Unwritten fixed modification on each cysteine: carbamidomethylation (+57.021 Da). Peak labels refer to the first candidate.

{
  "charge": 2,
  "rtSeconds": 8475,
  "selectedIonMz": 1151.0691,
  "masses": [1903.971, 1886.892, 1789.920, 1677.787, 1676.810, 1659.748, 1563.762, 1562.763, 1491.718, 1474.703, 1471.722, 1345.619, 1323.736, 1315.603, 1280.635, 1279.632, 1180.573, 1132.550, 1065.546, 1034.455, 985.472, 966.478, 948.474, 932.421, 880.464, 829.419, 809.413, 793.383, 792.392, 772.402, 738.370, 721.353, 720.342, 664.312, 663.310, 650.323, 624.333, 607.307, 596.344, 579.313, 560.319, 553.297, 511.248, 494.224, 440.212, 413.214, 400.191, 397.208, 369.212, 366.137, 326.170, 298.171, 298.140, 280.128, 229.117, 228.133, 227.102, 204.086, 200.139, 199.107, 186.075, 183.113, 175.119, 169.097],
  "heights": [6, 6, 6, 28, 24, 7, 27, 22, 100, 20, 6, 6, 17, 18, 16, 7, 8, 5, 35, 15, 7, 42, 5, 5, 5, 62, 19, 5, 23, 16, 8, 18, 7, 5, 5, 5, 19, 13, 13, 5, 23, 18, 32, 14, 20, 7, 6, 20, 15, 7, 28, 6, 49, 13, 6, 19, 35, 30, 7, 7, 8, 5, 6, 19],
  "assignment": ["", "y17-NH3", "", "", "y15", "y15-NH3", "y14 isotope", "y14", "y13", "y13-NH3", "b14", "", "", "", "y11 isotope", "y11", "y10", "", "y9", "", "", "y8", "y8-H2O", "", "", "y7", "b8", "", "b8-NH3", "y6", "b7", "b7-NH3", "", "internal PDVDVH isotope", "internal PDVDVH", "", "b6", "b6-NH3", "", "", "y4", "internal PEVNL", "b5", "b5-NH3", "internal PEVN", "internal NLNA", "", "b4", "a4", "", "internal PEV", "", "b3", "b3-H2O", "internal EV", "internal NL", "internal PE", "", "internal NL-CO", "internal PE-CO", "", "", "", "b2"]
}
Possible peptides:
#1 APEVNLNAPDVDVHGPDWNLK at M+1 [0.90]
Modified residues: none; Chemical formula: C102H154N28O33; Matched intensity: 79%; Neutral mass: 2300.124 Da (M+1 peak); Order not shown by the fragments: A1-P2, P9-D10, P16-D17, W18-K21

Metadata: Sample from Homo sapiens. Sample details: material: colon mucosa biopsy; clinical group: rheumatoid arthritis, gastrointestinal healthy; method: label-free LC-MS/MS, Q Exactive Plus, positive DDA. Protease: trypsin. Note that fragmentation was by HCD.